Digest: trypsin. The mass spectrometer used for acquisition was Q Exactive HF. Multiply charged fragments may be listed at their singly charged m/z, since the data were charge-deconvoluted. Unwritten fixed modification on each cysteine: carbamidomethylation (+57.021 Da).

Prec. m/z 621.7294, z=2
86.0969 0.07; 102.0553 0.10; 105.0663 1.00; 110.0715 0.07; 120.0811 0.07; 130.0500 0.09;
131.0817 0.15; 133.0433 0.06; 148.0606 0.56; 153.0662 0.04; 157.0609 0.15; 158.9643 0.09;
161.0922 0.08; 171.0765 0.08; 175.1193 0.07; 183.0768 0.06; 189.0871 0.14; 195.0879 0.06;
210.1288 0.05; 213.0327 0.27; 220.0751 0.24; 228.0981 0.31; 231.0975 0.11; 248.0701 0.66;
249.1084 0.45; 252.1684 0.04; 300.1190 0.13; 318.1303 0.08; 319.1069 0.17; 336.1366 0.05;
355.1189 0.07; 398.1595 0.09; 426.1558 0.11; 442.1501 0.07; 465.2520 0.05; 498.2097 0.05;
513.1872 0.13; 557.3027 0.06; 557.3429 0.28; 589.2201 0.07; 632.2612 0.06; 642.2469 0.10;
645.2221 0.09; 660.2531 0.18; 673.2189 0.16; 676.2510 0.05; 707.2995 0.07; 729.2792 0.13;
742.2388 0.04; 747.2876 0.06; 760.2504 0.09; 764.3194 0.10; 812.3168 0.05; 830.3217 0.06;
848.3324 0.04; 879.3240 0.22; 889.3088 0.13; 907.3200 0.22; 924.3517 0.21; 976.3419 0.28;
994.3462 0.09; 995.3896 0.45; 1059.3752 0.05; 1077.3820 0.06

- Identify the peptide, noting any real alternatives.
  - SCACGHSFSTE, probability 99%

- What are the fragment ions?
  148.0606 (y1); 249.1084 (y2); 336.1366 (y3); 707.2995 (y6); 764.3194 (y7); 924.3517 (y8); 995.3896 (y9); 248.0701 (b2); 319.1069 (b3); 673.2189 (b6); 760.2504 (b7); 907.3200 (b8); 994.3462 (b9); 130.0500 (y1-H2O); 231.0975 (y2-H2O); 318.1303 (y3-H2O); 742.2388 (b7-H2O); 889.3088 (b8-H2O); 976.3419 (b9-H2O); 1077.3820 (b10-H2O); 220.0751 (a2); 645.2221 (a6); 879.3240 (a8); 161.0922 (ST-CO internal); 171.0765 (ST-H2O internal); 189.0871 (ST internal); 195.0879 (GH internal); 355.1189 (CGH internal); 426.1558 (ACGH internal); 442.1501 (CGHS internal); 102.0553 (immonium E); 110.0715 (immonium H); 120.0811 (immonium F); 133.0433 (immonium C(cam))

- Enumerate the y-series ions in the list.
  y1, y2, y3, y6, y7, y8 and y9.

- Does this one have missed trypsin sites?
  No missed sites.

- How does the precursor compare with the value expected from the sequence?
  With a calculated m/z of 621.7293, the error comes to +0.1 ppm.